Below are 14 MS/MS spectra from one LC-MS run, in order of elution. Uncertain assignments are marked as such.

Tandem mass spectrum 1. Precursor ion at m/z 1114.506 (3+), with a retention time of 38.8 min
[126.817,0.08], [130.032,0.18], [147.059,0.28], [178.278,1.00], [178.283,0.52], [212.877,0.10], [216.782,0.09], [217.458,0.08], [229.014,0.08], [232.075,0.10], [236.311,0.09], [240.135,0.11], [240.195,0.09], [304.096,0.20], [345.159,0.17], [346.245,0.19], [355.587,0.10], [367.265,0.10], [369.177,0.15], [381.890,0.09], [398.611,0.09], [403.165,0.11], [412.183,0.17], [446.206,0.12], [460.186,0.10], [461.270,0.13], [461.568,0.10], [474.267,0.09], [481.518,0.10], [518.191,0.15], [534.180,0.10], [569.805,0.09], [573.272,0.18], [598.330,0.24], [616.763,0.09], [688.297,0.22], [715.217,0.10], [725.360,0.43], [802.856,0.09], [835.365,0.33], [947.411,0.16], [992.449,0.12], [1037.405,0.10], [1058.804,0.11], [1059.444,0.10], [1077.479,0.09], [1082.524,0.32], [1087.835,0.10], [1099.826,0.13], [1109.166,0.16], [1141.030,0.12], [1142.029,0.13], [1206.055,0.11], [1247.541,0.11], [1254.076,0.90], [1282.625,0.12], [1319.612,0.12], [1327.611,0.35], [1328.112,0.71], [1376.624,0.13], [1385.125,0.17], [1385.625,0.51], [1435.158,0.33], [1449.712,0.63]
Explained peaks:
346.245 y3 +AKK
461.270 y4 +D
598.330 y5 +H
1449.712 y13
725.360 y13^2
1141.030 y20^2
1254.076 y22^2 +PE
1327.611 y23^2 +F
1385.125 y24^2 +D
345.159 b3 +LGC[+71.0371]
573.272 b5 +EV
688.297 b6 +D
835.365 b7 +F
403.165 C[+71.0371]EV internal
412.183 PEGQ internal
446.206 PAYN internal
460.186 GC[+71.0371]EV internal
518.191 C[+71.0371]EVD internal
534.180 C[+71.0371]C[+71.0371]GQ internal
1328.112 y23^2+i
1385.625 y24^2+i
Candidate sequences:
1) LGC[+71.0371]EVDFPEGQIC[+71.0371]C[+71.0371]GQPAYNSGYVHDAKK | 90%

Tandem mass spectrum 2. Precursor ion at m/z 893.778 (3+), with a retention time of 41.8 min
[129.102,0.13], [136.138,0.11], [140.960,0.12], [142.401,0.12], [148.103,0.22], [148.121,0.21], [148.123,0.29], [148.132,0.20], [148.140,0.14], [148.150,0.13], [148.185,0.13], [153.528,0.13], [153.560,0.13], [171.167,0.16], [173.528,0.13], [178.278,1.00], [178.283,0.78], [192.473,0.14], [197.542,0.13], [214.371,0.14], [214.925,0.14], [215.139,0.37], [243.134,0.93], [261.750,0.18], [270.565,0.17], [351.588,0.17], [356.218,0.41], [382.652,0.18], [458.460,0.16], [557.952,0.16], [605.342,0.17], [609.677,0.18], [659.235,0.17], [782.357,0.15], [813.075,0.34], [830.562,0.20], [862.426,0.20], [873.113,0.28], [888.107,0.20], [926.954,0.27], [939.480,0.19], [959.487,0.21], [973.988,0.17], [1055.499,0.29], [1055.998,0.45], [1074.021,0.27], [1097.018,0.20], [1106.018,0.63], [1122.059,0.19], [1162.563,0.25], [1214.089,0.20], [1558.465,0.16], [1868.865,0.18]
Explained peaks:
959.487 y8
1055.499 y17^2
1106.018 y18^2 +T
1162.563 y19^2 +L
813.075 y20^3 +L
243.134 b2 +LE
356.218 b3 +L
129.102 y1-H2O
1074.021 y18-CH4SO^2
1097.018 y18-H2O^2
215.139 a2
888.107 precursor-NH3^3
1055.998 y17^2+i
Candidate sequences:
1) LELLTEEQFNEM[Oxidation]VKPEDM[Oxidation]VKPK | 90%

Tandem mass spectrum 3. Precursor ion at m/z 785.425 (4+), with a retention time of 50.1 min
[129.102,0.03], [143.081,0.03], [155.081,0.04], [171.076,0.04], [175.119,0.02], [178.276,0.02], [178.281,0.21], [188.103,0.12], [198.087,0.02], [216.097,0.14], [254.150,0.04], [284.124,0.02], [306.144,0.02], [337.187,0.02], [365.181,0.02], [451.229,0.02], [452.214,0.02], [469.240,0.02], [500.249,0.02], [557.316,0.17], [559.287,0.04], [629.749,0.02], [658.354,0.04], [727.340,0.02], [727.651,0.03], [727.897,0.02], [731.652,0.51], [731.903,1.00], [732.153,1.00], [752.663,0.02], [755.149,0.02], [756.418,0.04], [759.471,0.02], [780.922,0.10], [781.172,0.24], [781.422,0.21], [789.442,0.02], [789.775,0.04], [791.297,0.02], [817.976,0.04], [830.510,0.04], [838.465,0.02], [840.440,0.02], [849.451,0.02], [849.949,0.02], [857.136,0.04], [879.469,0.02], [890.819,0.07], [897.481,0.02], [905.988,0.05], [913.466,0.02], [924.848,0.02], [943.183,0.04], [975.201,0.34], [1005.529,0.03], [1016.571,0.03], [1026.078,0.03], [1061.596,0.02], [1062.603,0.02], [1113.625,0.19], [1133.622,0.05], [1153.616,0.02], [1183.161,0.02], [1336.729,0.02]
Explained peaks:
175.119 y1 +R
759.471 y6
830.510 y7 +A
1016.571 y9 +GE
1113.625 y10 +P
557.316 y10^2
817.976 y15^2
1026.078 y20^2
1061.596 y21^2 +A
1133.622 y23^2 +GS
1183.161 y24^2 +V
857.136 y26^3 +GF
890.819 y27^3 +T
975.201 y30^3 +PGV
731.652 y30^4
216.097 b2 +NT
469.240 b5 +PGV
198.087 b2-H2O
451.229 b5-H2O
452.214 b5-NH3
188.103 a2
780.922 precursor-H2O^4
781.172 precursor-NH3^4
254.150 PGV internal
284.124 PGE internal
306.144 TGF internal
559.287 PGVTGF internal
731.903 y30^4+i
732.153 y30^4+2i
781.422 precursor-NH3^4+i
Candidate sequences:
1) NTPGVTGFVGSAGSGSKPTPLLPGEAETILKR | 90%

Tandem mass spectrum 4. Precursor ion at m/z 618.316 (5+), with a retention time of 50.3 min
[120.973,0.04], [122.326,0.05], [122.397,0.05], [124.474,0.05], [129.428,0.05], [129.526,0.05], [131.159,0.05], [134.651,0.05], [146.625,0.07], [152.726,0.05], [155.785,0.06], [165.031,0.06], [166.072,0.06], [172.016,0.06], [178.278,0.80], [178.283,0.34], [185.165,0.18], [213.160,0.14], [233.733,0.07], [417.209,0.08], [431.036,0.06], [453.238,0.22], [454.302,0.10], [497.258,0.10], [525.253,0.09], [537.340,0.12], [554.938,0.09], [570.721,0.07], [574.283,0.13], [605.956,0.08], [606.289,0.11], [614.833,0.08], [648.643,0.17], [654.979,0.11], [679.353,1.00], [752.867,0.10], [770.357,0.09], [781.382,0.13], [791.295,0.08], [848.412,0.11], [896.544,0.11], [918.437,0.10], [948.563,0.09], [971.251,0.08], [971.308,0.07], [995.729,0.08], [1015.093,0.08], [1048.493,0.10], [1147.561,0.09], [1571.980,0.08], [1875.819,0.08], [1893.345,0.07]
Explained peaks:
497.258 y4
848.412 y7 +HVD
1048.493 y9 +AE
1147.561 y10 +V
574.283 y10^2
679.353 y12^2 +PI
453.238 y12^3
752.867 y13^2 +M[Oxidation]
781.382 y14^2 +G
554.938 y15^3 +T
213.160 b2 +VL
454.302 b5 +AGL
896.544 b9
537.340 b6-H2O
185.165 a2
Candidate sequences:
1) VLAGLTLLDTEQGNTGM[Oxidation]PIVAEHVDGHQR | 90%

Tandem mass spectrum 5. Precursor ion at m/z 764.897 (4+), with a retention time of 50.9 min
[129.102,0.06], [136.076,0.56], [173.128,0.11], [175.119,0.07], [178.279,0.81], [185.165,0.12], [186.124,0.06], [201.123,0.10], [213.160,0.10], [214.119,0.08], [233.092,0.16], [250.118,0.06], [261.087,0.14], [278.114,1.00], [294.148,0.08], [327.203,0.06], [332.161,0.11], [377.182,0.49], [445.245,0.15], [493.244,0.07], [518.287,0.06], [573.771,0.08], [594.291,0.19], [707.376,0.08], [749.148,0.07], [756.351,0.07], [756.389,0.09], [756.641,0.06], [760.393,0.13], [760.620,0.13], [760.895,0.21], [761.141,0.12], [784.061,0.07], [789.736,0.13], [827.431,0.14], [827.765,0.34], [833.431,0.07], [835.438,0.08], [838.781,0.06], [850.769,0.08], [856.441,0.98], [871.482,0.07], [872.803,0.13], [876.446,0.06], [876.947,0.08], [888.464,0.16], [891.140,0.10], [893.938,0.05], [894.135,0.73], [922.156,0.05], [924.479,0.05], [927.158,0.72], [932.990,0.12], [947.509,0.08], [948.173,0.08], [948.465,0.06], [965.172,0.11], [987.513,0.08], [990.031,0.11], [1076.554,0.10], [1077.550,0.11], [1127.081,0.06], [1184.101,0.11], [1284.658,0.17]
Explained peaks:
294.148 y2 +M[+15.9949]K
493.244 y4 +AQ
594.291 y5 +T
707.376 y6 +L
876.446 y16^2
932.990 y17^2 +L
1076.554 y19^2 +C[+71.0371]L
1127.081 y20^2 +T
1184.101 y21^2 +N
789.736 y21^3
827.431 y22^3 +I
856.441 y23^3 +S
894.135 y24^3 +L
927.158 y25^3 +V
965.172 y26^3 +N
278.114 b2 +YN
377.182 b3 +V
129.102 y1-H2O
924.479 y17-NH3^2
261.087 b2-NH3
250.118 a2
760.393 precursor-H2O^4
173.128 LS-CO internal
185.165 VL-CO internal
186.124 KG internal
201.123 LS internal
213.160 VL internal
214.119 NV internal
327.203 NVL internal
136.076 immonium Y
827.765 y22^3+i
876.947 y16^2+i
Candidate sequences:
1) YNVLSINTC[+71.0371]LLSDKKGEEGTLLTAQM[+15.9949]K | 90%

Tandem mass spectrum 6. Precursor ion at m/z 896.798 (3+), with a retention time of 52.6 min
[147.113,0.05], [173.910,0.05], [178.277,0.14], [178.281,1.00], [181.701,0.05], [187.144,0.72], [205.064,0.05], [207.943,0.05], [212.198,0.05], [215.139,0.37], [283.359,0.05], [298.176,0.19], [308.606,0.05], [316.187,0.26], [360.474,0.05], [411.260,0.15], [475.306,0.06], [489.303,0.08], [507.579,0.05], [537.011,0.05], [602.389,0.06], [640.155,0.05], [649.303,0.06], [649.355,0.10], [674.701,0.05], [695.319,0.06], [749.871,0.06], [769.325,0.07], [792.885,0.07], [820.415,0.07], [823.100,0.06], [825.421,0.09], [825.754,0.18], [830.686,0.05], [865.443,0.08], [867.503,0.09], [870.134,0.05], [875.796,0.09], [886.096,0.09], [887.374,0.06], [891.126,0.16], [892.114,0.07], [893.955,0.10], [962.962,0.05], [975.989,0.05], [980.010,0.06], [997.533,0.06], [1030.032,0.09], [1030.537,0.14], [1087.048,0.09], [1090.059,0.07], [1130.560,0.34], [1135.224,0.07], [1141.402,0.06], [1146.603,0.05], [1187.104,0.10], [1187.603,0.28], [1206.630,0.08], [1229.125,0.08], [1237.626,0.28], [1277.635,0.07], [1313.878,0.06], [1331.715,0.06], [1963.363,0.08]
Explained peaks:
147.113 y1 +K
489.303 y5
602.389 y6 +L
867.503 y8 +QH
865.443 y15^2
893.955 y16^2 +G
1087.048 y20^2
1130.560 y21^2 +S
1187.104 y22^2 +I
1237.626 y23^2 +T
825.421 y23^3
215.139 b2 +TL
316.187 b3 +T
298.176 b3-H2O
411.260 b4-H2O
187.144 a2
891.126 precursor-NH3^3
205.064 GM[Oxidation] internal
825.754 y23^3+i
1187.603 y22^2+i
Candidate sequences:
1) TLTISDTGIGM[Oxidation]TKDELEQHLGTIAK | 90%

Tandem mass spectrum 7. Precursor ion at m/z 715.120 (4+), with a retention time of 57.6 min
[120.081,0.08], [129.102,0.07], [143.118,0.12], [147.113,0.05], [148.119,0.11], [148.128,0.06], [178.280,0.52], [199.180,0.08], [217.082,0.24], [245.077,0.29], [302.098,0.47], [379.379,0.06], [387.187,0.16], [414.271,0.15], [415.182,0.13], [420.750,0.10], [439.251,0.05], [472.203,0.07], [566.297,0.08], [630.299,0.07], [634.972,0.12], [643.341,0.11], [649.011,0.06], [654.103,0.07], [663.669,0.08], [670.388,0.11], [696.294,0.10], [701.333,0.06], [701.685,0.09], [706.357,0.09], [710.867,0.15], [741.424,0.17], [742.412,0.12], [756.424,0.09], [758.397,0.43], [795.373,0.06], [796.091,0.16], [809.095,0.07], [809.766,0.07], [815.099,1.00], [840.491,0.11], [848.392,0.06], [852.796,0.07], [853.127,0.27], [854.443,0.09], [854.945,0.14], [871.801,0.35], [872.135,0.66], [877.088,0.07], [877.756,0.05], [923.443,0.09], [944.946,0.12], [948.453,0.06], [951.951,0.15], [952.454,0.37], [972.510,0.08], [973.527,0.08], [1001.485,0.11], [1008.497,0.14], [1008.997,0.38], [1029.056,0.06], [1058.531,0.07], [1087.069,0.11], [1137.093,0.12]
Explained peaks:
643.341 y5
973.527 y8 +TTK
972.510 y16^2
1029.056 y17^2 +L
1137.093 y19^2 +TD
758.397 y19^3
796.091 y20^3 +I
815.099 y21^3 +G
852.796 y22^3 +L
871.801 y23^3 +G
654.103 y23^4
245.077 b2 +DE
302.098 b3 +G
415.182 b4 +L
472.203 b5 +G
217.082 a2
387.187 a4
710.867 precursor-NH3^4
120.081 immonium F
872.135 y23^3+i
Candidate sequences:
1) DEGLGITDLEEARQPLFTTKPELER | 90%

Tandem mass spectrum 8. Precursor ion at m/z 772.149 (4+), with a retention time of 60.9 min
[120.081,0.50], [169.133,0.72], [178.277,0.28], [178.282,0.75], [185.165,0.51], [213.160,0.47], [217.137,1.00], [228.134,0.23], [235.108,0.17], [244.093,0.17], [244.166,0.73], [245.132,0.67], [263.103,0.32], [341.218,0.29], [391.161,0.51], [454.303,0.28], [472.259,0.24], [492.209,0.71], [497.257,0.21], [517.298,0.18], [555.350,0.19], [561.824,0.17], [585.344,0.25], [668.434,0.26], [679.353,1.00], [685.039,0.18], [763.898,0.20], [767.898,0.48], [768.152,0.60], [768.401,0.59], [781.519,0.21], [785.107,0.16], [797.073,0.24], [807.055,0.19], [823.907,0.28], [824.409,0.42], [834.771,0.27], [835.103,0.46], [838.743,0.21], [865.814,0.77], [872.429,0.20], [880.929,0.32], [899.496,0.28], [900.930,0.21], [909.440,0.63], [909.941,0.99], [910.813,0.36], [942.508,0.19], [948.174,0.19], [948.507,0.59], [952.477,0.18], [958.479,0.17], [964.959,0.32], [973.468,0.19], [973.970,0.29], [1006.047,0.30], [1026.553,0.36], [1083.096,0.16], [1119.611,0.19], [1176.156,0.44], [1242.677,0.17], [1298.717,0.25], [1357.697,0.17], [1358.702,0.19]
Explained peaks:
497.257 y4
958.479 y27^3
213.160 b2 +VL
341.218 b4 +AG
454.303 b5 +L
555.350 b6 +T
668.434 b7 +L
781.519 b8 +L
973.468 y8-H2O
185.165 a2
767.898 precursor-NH3^4
768.152 precursor-NH3^4+i
768.401 precursor-NH3^4+2i
Candidate sequences:
1) VLAGLTLLDTEQGNTGMPIVAEHVEGHQR | 55%
2) VLAGLTLLDTEQGNTGMPIIAEHVDGHQR | 35%
Another sequence also explains some of the peaks.

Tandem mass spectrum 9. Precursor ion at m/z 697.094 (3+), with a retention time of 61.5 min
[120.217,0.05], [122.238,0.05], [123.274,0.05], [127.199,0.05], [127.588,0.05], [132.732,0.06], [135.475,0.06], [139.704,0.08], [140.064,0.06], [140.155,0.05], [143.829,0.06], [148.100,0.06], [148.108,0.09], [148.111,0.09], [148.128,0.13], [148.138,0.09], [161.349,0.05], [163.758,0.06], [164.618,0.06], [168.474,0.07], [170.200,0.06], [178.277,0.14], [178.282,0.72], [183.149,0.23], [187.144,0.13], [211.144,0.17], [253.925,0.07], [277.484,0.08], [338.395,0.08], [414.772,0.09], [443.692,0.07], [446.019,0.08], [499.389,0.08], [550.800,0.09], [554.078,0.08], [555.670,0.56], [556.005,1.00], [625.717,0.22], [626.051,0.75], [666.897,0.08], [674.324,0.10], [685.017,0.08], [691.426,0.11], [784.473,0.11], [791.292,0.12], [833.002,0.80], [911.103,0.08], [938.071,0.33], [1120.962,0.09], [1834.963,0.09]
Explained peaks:
784.473 y14^2
833.002 y15^2 +P
938.071 y17^2 +PI
625.717 y17^3
187.144 a2
691.426 precursor-NH3^3
Candidate sequences:
1) LTPIPPLLAVSALHQHLIR | 60%

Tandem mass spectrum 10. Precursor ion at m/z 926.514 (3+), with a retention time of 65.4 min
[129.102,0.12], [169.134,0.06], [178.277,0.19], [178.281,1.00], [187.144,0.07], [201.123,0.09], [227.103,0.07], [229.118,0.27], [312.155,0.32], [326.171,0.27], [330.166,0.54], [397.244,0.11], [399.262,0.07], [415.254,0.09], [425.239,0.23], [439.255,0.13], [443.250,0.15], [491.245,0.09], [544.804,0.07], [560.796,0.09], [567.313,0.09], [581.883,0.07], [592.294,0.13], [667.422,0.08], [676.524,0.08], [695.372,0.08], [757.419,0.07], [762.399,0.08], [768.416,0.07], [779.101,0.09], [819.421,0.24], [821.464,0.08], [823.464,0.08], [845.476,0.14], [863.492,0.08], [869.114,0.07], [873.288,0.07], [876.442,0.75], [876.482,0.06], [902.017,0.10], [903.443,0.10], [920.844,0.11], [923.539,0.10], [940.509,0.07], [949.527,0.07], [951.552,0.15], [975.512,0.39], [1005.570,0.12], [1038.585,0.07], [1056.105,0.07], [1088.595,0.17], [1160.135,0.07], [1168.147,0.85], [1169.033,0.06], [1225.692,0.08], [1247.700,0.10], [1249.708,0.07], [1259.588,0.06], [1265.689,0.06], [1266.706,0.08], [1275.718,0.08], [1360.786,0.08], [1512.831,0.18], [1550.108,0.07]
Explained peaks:
491.245 y5
592.294 y6 +T
762.399 y8 +GI
819.421 y9 +G
876.442 y10 +G
975.512 y11 +V
1088.595 y12 +I
544.804 y12^2
1512.831 y16
1005.570 y20^2
1168.147 y23^2 +PEV
229.118 b2 +LD
330.166 b3 +T
443.250 b4 +L
768.416 b7 +PEV
845.476 b15^2
902.017 b16^2 +I
951.552 b17^2 +V
129.102 y1-H2O
876.482 y18-NH3^2
940.509 y19-NH3^2
1266.706 y25-NH3^2
312.155 b3-H2O
425.239 b4-H2O
863.492 b8-H2O
1247.700 b11-H2O
1249.708 b25-H2O^2
201.123 a2
415.254 a4
920.844 precursor-NH3^3
227.103 PE internal
326.171 PEV internal
439.255 LPEV internal
567.313 PEVIQ internal
695.372 PEVIQQ internal
Candidate sequences:
1) LDTLPEVIQQKPDLVIVGGGITSAADK | 90%

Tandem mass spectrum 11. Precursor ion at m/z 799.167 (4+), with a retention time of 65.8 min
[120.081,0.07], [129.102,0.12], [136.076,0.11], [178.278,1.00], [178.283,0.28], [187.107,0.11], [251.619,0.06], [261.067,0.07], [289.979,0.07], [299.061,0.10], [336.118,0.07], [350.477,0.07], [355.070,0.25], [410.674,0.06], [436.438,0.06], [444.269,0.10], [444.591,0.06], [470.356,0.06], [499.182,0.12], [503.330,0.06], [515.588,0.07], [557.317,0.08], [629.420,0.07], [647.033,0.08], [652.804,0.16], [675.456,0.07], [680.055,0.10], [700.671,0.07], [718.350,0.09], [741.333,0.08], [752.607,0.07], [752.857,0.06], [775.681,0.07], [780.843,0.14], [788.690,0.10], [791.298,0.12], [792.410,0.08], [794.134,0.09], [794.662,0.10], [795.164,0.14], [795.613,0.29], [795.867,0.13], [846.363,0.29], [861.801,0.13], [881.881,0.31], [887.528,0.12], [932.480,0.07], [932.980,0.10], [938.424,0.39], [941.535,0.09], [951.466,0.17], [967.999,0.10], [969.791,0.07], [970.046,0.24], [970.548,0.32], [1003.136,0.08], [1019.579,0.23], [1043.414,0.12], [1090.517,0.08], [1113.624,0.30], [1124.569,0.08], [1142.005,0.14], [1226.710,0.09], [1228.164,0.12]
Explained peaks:
503.330 y4
887.528 y8
444.269 y8^2
1113.624 y10 +PE
557.317 y10^2
1226.710 y11 +L
941.535 y17^2
970.046 y18^2 +G
647.033 y18^3
1019.579 y19^2 +V
680.055 y19^3
499.182 b4
1043.414 b8
129.102 y1-H2O
794.662 precursor-H2O^4
336.118 GYD internal
136.076 immonium Y
970.548 y18^2+i
Candidate sequences:
1) YGYDIQC[+71.0371]EIVGEDGIIKLPEPSSISLRK | 90%

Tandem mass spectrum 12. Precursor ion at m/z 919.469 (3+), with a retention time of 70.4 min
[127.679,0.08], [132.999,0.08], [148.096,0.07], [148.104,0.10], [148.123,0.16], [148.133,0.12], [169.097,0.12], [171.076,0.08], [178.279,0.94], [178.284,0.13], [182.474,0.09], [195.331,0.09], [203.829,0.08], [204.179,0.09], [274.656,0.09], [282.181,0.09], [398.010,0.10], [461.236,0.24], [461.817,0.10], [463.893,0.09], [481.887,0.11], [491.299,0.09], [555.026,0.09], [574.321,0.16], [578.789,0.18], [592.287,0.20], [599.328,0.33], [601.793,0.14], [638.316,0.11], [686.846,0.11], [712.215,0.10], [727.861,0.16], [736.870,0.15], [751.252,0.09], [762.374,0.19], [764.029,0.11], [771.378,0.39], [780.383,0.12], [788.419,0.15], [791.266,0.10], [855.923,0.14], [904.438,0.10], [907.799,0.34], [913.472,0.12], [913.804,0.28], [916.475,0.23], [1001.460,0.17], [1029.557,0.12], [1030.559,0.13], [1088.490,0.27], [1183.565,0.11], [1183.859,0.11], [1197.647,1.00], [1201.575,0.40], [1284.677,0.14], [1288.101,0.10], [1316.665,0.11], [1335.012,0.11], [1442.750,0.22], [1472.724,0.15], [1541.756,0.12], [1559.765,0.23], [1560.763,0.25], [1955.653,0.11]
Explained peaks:
461.236 y4
574.321 y5 +I
788.419 y7 +DV
916.475 y8 +Q
1029.557 y9 +I
1197.647 y11 +PA
599.328 y11^2
1284.677 y12 +S
1442.750 y14 +GT
638.316 b6
1001.460 b9 +TFD
1088.490 b10 +S
1201.575 b11 +I
1472.724 b14 +LGT
736.870 b14^2
1559.765 b15 +S
780.383 b15^2
169.097 b2-NH3
1183.565 b11-H2O
592.287 b11-H2O^2
727.861 b14-H2O^2
1541.756 b15-H2O
855.923 b17-NH3^2
913.472 precursor-H2O^3
913.804 precursor-NH3^3
282.181 PAI internal
1030.559 y9+i
1560.763 b15+i
Candidate sequences:
1) KGSTTYTFDSILGTSPAIQDVIENAK | 90%

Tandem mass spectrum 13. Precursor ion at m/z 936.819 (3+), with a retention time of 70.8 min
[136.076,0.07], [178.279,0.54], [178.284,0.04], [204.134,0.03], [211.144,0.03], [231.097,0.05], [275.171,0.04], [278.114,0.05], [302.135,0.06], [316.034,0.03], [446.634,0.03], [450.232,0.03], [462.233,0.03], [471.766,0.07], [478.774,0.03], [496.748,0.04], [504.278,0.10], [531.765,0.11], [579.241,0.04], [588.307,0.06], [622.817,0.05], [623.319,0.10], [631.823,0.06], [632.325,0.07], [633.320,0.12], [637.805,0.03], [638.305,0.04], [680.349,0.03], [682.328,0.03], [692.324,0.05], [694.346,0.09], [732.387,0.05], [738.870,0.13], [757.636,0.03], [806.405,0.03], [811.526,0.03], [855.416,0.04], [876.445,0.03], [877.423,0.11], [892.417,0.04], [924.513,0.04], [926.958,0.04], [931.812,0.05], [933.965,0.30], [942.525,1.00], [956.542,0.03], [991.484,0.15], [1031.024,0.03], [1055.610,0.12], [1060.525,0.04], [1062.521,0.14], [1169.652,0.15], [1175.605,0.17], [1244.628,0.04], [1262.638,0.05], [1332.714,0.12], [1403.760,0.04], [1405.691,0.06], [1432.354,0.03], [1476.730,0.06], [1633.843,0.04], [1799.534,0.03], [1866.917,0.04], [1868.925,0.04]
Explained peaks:
1062.521 y9
531.765 y9^2
1175.605 y10 +L
588.307 y10^2
1262.638 y11 +S
631.823 y11^2
1633.843 b15
1244.628 y11-H2O
622.817 y11-H2O^2
1031.024 b19-NH3^2
136.076 immonium Y
632.325 y11^2+i
Candidate sequences:
1) QRGDRMAFILSIGTSLPAYNVNQEK | 60%

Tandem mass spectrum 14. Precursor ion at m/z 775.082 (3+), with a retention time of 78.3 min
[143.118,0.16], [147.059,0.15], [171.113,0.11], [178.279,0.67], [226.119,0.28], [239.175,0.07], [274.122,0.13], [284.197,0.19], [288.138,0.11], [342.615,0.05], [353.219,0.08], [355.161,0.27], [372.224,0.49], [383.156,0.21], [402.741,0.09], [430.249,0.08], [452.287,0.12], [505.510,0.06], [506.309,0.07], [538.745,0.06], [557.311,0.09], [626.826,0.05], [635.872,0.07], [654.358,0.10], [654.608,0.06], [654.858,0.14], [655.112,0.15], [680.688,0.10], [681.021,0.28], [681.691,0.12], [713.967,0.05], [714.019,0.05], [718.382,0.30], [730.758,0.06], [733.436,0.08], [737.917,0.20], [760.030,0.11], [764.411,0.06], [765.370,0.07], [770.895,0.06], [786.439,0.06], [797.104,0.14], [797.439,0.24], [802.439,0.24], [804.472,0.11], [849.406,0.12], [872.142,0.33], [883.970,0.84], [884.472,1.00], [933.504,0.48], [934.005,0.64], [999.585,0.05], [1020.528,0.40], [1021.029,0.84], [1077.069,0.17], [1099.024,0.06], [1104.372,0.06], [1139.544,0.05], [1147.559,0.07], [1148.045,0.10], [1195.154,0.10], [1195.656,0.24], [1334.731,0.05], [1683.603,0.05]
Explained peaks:
372.224 y3 +PQK
999.585 y9
635.872 y12^2 +LAS
737.917 y14^2 +GF
802.439 y15^2 +E
883.970 y16^2 +Y
933.504 y17^2 +V
1020.528 y18^2 +C[+71.0371]
680.688 y18^3
1077.069 y19^2 +L
718.382 y19^3
171.113 b2 +GL
284.197 b3 +L
557.311 b5 +C[+71.0371]V
143.118 a2
884.472 y16^2+i
934.005 y17^2+i
1021.029 y18^2+i
Candidate sequences:
1) GLLC[+71.0371]VYEGFLASLKGETVPQK | 90%

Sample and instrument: The sample derives from Bacillus subtilis subsp. subtilis str. 168. Conditions of this sample: strain: 168; material: cells, soluble proteome; treatment: in-cell crosslinking with DSSO; extract: crosslinked peptides enriched by cation exchange and size exclusion chromatography. Proteolysis: trypsin. Measured on Orbitrap Fusion Lumos.